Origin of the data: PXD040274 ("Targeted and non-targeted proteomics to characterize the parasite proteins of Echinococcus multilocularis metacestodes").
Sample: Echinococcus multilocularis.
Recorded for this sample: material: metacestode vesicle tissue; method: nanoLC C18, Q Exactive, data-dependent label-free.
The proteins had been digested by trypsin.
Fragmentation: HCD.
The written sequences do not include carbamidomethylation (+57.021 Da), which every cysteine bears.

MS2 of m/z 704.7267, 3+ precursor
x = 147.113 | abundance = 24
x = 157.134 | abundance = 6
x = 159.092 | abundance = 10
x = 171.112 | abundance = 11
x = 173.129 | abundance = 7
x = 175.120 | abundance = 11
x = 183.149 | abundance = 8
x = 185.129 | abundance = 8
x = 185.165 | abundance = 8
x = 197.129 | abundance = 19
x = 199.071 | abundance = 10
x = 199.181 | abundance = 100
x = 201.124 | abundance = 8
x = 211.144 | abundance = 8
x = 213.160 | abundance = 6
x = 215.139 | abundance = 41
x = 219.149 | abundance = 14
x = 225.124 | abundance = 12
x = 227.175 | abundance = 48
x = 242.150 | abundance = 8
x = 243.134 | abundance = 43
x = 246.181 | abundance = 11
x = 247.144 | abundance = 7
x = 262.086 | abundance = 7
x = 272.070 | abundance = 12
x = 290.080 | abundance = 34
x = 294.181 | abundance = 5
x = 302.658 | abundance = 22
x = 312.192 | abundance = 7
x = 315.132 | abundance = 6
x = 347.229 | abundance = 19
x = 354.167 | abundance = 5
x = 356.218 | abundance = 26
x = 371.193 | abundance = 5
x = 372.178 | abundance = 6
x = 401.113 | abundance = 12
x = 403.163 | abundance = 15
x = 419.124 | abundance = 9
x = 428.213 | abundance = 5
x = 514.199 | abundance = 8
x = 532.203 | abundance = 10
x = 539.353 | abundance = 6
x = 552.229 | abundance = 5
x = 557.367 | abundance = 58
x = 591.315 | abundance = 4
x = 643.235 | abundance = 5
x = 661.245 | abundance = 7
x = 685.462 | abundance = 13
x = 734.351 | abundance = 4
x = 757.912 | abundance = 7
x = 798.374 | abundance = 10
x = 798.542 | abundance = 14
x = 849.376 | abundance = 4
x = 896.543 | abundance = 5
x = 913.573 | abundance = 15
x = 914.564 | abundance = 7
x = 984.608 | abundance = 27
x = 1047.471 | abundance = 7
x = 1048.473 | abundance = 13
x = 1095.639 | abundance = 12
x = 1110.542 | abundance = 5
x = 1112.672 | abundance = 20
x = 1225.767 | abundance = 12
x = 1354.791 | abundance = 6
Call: ILELECEIQADLKPITVK
Estimated confidence: 0.99
Formula: C94H162N22O30S | Calculated mass: 2111.1548 Da | Intensity explained: 77% | Bonds covered: 13 of 17 | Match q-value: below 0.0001 | Organism: Echinococcus multilocularis | Residues the ladder does not order: L4-E5, E7-I8, P14-I15
Labelled peaks: 147.113 is y(1) +K | 246.181 is y(2) +V | 347.229 is y(3) +T | 557.367 is y(5) +PI | 685.462 is y(6) +K | 798.542 is y(7) +L | 913.573 is y(8) +D | 984.608 is y(9) +A | 1112.672 is y(10) +Q | 1354.791 is y(12) +EI | 757.912 is y(13)²⁺ +C | 227.175 is b(2) +IL | 356.218 is b(3) +E | 539.353 is y(5)-H2O | 896.543 is y(8)-NH3 | 1095.639 is y(10)-NH3 | 1110.542 is b(9)-H2O | 199.181 is a(2) | 173.129 is TV-CO internal | 183.149 is PI-CO internal | 197.129 is IT-H2O internal | 201.124 is TV internal | 211.144 is PI internal | 215.139 is IT internal | 225.124 is LE-H2O internal | 242.150 is IQ internal | 243.134 is LE internal | 262.086 is EC-CO internal | 272.070 is EC-H2O internal | 290.080 is EC internal | 294.181 is PIT-H2O internal | 312.192 is PIT internal | 315.132 is QAD internal | 354.167 is ELE-H2O internal | 371.193 is EIQ internal | 372.178 is ELE internal | 401.113 is ECE-H2O internal | 403.163 is LEC internal | 419.124 is ECE internal | 428.213 is IQAD internal